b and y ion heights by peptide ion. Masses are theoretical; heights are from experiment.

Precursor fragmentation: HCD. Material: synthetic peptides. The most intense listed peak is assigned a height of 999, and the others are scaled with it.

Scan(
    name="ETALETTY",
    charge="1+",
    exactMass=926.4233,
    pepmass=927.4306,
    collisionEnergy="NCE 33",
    mz=[182.08, 231.10, 283.13, 302.13, 384.18, 415.22, 513.22, 544.26, 645.31],
    intensity=[124, 278, 340, 999, 72, 422, 31, 155, 51],
    ann=["y1", "b2", "y2", "b3", "y3", "b4", "y4", "b5", "b6"]
)

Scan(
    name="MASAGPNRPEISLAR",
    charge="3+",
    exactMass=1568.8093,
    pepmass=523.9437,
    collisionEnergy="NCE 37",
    mz=[175.12, 203.08, 246.16, 290.12, 359.24, 446.27, 471.28, 528.30, 559.36, 576.83, 605.34, 640.86, 684.37, 688.40, 719.89, 785.45],
    intensity=[285, 163, 31, 71, 10, 51, 20, 41, 82, 245, 530, 296, 999, 10, 622, 275],
    ann=["y1", "b2", "y2", "b3", "y3", "y4", "y8++", "y9++", "y5", "y10++", "y11++", "y12++", "y13++", "y6", "y14++", "y7"]
)

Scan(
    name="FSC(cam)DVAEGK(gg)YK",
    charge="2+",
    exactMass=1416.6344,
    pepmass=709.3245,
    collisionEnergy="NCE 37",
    mz=[147.11, 235.11, 310.18, 395.14, 510.17, 552.31, 592.27, 609.34, 738.38, 809.42, 908.48, 1023.51, 1183.54, 1270.57],
    intensity=[230, 240, 320, 30, 190, 220, 100, 689, 430, 999, 330, 290, 130, 50],
    ann=["y1", "b2", "y2", "b3", "b4", "y3", "y9++", "y4", "y5", "y6", "y7", "y8", "y9", "y10"]
)

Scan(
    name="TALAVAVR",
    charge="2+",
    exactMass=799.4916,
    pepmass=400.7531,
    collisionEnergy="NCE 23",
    mz=[173.09, 175.12, 222.65, 274.19, 286.18, 314.71, 345.22, 350.23, 357.21, 444.29, 456.28, 515.33, 628.41, 699.45],
    intensity=[629, 30, 10, 30, 230, 230, 210, 10, 110, 500, 20, 869, 999, 80],
    ann=["b2", "y1", "y4++", "y2", "b3", "y6++", "y3", "y7++", "b4", "y4", "b5", "y5", "y6", "y7"]
)

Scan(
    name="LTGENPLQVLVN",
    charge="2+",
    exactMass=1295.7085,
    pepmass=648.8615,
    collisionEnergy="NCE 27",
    mz=[133.06, 215.14, 232.13, 345.21, 401.20, 444.28, 515.25, 572.34, 612.30, 725.38, 782.48, 853.44, 952.51, 1065.59, 1164.66],
    intensity=[769, 60, 659, 130, 30, 60, 90, 30, 30, 90, 70, 430, 999, 579, 110],
    ann=["y1", "b2", "y2", "y3", "b4", "y4", "b5", "y5", "b6", "b7", "y7", "b8", "b9", "b10", "b11"]
)

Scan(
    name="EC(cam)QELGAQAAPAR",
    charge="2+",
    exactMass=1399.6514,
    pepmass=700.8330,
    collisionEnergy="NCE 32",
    mz=[175.12, 246.16, 290.08, 343.21, 414.25, 418.14, 485.28, 547.18, 613.34, 660.27, 684.38, 741.40, 788.32, 854.48, 983.53, 1111.59],
    intensity=[80, 20, 140, 509, 230, 110, 230, 80, 220, 20, 170, 999, 10, 390, 210, 140],
    ann=["y1", "y2", "b2", "y3", "y4", "b3", "y5", "b4", "y6", "b5", "y7", "y8", "b7", "y9", "y10", "y11"]
)